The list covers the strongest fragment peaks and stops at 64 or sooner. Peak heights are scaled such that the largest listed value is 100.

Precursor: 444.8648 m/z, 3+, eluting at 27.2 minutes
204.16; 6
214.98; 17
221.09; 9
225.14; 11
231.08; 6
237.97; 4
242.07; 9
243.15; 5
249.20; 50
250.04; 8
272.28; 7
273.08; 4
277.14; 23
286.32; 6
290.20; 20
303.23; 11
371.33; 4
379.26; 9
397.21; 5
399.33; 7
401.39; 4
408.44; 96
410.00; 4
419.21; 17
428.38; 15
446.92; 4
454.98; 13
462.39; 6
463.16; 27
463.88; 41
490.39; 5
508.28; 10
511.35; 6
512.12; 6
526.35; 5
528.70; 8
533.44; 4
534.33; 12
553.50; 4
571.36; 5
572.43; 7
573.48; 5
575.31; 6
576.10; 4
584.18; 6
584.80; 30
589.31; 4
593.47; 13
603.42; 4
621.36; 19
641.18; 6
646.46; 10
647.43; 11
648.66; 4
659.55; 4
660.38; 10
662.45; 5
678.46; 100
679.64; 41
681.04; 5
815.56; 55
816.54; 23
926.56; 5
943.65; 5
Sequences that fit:
1) FELQHGSDEDR, high
Calculated mass: 1331.5742 Da | Mass error: -1.2 ppm | Matched intensity: 56% | Residues the ladder does not order: D10-R11
Labelled peaks: 678.46 -> y6, 408.44 -> y7 2+, 815.56 -> y7, 249.20 -> a2, 679.64 -> y6 isotope, 277.14 -> b2, 816.54 -> y7 isotope, 290.20 -> y2, 621.36 -> y5, 419.21 -> y3, 593.47 -> y10 2+, 534.33 -> y4, 660.38 -> y6-H2O, 528.70 -> y9 2+, 272.28 -> y2-H2O, 943.65 -> y8

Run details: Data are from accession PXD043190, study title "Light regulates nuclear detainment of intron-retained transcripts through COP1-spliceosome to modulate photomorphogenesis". Source species: Arabidopsis thaliana. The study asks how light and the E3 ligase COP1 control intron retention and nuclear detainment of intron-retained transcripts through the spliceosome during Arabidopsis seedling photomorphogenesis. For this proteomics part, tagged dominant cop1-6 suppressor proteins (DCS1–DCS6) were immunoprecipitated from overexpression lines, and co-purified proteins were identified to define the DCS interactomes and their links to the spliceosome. Sample conditions: genotype: DCS4 overexpression (Flag tag); treatment: immunoprecipitation bait DCS4 (Flag tag). Digest: trypsin. Spectra from Orbitrap Fusion, fragmentation method HCD. Fragments were measured at unit resolution, so match them within 0.5 m/z.